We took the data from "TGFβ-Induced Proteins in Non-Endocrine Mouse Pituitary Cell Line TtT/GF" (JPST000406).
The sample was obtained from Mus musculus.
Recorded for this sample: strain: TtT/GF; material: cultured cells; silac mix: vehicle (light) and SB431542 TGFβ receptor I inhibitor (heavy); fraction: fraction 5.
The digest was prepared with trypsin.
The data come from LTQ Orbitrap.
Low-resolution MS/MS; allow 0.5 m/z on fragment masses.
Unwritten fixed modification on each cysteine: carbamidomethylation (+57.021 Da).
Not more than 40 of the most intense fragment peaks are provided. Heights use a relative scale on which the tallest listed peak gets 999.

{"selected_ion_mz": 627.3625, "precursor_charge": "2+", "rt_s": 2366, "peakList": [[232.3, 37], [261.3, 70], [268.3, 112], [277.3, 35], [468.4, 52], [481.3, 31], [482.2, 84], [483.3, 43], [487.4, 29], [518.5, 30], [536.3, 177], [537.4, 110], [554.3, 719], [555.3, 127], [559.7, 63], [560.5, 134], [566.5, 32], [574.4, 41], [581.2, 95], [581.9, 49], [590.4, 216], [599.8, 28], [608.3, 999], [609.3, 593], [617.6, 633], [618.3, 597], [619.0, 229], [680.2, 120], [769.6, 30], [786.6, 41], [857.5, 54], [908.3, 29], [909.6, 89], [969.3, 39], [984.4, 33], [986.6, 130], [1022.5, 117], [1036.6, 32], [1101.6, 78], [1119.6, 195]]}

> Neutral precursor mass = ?
1252.710 Da, which is the difference m/z − 1.00728 multiplied by 2.

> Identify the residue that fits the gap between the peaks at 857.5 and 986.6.
The gap is 129.1, which matches glutamate (E), residue mass 129.0.

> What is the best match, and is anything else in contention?
K(+6)PINDVLAEDK(+6), probability 99%

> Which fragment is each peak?
232.3 b2
268.3 y2
468.4 y4
560.5 y10^2
574.4 b5
581.2 y5
618.3 parent-H2O^2
680.2 y6
769.6 b7-NH3
786.6 b7
857.5 b8
909.6 y8
986.6 b9
1022.5 y9
1119.6 y10

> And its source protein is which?
Small ribosomal subunit protein mS22 (Mrps22, Q9CXW2), residues 135 to 145.

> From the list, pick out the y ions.
y2, y4, y5, y6, y8, y9 and y10.

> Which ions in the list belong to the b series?
b2, b5, b7, b8 and b9.

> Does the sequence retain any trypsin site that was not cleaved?
Missed cleavages: none.